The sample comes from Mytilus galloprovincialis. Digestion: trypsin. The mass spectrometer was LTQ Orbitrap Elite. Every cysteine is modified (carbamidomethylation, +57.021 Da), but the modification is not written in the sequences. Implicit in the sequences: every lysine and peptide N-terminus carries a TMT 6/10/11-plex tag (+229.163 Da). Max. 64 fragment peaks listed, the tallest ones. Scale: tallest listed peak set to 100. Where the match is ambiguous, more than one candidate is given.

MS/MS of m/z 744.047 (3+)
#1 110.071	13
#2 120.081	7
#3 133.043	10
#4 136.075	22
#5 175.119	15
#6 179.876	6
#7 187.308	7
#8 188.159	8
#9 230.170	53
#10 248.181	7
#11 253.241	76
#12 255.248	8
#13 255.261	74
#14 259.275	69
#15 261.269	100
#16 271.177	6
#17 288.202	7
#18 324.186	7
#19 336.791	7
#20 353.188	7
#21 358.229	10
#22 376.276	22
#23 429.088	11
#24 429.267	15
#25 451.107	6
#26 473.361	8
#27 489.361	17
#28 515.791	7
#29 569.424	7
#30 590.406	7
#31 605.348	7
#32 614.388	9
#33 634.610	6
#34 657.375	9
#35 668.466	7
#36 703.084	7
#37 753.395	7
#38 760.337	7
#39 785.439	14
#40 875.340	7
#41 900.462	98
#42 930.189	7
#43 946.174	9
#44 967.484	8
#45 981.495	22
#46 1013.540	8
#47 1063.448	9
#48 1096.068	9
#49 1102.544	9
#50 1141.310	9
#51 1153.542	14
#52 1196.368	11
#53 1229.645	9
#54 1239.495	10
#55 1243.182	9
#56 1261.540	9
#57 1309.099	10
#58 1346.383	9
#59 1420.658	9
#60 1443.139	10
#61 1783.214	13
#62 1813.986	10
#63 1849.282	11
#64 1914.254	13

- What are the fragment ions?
  y1 +K at 376.28 | y2 +L at 489.36 | y3 +T at 590.41 | y6 +GCC at 967.48 | b1 +Q at 358.23 | b2 +A at 429.27 | b4 +LN(+0.98) at 657.38 | b6 +GA at 785.44 | b7 +D at 900.46 | b8 +I at 1013.54 | immonium C(cam) at 133.04 | immonium Y at 136.08 | intact tag at 230.17

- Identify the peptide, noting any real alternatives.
  QALN(+0.98)GADIYSGCCTLK, very strong, 98%

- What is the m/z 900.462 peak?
  That's b7 at m/z 900.462, in other words the first 7 residues (QALNGAD), charge 1+.

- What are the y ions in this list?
  y1, y2, y3 and y6.